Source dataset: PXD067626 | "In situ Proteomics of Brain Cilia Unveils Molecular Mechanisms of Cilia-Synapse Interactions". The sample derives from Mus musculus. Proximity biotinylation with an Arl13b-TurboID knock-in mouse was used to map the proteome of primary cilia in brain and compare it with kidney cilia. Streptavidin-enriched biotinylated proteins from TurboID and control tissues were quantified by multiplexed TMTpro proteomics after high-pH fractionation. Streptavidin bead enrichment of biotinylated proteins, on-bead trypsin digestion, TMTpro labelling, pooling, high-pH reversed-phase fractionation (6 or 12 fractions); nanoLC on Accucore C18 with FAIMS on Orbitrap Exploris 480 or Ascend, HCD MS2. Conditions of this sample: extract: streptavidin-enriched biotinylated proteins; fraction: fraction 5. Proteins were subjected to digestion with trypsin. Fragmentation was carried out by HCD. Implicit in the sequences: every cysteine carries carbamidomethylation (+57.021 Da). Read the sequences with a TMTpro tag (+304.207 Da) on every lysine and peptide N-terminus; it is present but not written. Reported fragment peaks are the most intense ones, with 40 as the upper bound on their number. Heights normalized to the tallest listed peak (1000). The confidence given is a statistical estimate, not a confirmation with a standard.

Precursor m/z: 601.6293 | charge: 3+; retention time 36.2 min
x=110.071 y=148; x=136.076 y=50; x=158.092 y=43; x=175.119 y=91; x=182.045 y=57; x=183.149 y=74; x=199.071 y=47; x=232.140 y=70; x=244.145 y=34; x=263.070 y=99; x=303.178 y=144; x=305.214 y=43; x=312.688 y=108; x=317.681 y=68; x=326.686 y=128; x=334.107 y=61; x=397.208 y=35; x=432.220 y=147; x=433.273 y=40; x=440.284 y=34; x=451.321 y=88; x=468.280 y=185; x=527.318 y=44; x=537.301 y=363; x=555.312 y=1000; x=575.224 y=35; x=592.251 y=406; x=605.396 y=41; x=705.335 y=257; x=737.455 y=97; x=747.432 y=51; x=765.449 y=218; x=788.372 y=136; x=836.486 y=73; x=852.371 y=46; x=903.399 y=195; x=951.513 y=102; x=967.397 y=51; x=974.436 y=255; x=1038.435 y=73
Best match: YSPIADM[Oxidation]LCEAGR
Posterior probability: 99%
Mods: oxidation on M7
Theoretical neutral mass: 1801.8663 Da
Backbone bonds with an ion: 11 of 12
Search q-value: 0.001
Organism: Mus musculus
Observed mass: 1801.866 Da
Peak assignments: {"immonium Y": 136.076, "y1-NH3": 158.092, "y1": 175.119, "y2": 232.140, "internal DM[Oxidation]": 263.070, "y3": 303.178, "tag ion": 305.214, "internal ADM[Oxidation]": 334.107, "internal PIAD": 397.208, "y4": 432.220, "a1": 440.284, "b1": 468.280, "a2": 527.318, "b2-H2O": 537.301, "b2": 555.312, "y5-NH3": 575.224, "y5": 592.251, "y6": 705.335, "a4": 737.455, "b4-H2O": 747.432, "b4": 765.449, "y7-CH4SO": 788.372, "b5": 836.486, "y7": 852.371, "y8-CH4SO": 903.399, "b6": 951.513, "y8": 967.397, "y9-CH4SO": 974.436, "y9": 1038.435}